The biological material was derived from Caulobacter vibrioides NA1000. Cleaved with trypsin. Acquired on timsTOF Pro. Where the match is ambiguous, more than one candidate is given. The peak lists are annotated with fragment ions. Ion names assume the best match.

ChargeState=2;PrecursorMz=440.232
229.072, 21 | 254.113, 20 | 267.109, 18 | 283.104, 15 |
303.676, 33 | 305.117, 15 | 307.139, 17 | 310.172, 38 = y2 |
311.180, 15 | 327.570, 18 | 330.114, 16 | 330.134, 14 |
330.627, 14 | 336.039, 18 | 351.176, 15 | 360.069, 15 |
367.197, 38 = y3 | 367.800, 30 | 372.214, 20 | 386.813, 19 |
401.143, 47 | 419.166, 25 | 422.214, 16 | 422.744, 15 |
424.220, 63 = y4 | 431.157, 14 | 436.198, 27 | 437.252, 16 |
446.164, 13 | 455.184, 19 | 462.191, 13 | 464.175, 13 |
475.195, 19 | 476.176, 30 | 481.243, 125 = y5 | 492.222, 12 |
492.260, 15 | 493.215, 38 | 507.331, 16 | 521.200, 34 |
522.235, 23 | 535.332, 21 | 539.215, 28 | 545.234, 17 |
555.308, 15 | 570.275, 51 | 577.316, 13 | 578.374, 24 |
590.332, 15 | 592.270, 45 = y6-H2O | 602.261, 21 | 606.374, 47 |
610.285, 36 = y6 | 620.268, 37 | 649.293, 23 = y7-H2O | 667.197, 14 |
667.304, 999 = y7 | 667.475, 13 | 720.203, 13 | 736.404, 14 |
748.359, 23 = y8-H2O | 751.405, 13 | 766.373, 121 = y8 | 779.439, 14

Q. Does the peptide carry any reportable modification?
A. No, none to report.

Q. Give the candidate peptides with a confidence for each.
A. LVGEGGGYK
Reliability: 99%
Close rivals: -

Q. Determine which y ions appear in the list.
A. y2, y3, y4, y5, y6, y7 and y8.

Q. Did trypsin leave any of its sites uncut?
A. No.

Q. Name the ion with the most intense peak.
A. The signal at m/z 667.304 corresponds to y7, namely the last 7 residues (GEGGGYK), charge 1+.

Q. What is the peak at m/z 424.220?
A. At m/z 424.220: y4, corresponding to the last 4 residues (GGYK), charge 1+.